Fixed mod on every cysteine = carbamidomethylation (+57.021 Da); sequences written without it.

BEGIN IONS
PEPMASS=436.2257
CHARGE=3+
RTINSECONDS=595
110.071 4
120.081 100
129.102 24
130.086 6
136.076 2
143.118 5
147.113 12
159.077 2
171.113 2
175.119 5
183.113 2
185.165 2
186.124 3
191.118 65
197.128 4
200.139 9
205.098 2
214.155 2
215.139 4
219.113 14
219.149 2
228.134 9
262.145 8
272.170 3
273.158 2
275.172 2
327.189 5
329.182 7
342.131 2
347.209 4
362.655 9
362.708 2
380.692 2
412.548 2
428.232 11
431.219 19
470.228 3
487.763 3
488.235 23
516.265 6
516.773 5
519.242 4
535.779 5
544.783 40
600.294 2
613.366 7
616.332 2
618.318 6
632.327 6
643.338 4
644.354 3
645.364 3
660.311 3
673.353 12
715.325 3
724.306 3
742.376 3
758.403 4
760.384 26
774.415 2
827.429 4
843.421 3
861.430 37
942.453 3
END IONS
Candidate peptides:
#1 AFGGITSGKPEDK - high, 99%
PTMs: none
Calculated mass: 1305.6565 Da
Precursor error: -0.9 ppm
Explained intensity: 79%
Cleavages seen: 9 of 12
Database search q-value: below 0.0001
Measured neutral mass: 1305.655 Da
Residues the ladder does not order: P10-D12
Annotated peaks:
Imm-F	120.081
y1-H2O	129.102
y1-NH3	130.086
int(GI-CO)	143.118
y1	147.113
int(GI)	171.113
int(GK)	186.124
a2	191.118
int(IT-H2O)	197.128
int(FG)	205.098
int(IT)	215.139
b2	219.113
int(GGI)	228.134
int(SGK)	273.158
int(GGIT)	329.182
int(PED)	342.131
y7 2+	380.692
y12 3+	412.548
b5-H2O	428.232
y8 2+	431.219
y4-H2O	470.228
y9 2+	487.763
y4	488.235
y11-H2O 2+	535.779
y11 2+	544.783
y5	616.332
y12 2+	618.318
y6	673.353
y7-H2O	742.376
y7	760.384
y8-H2O	843.421
y8	861.430

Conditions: The sample was obtained from Scophthalmus maximus. Sample conditions: material: liver lipid droplets; time: 48 hours post-injection; treatment: PBS injection (control). Enzyme used for proteolysis: trypsin. Instrument: Q Exactive HF (fragmentation by HCD).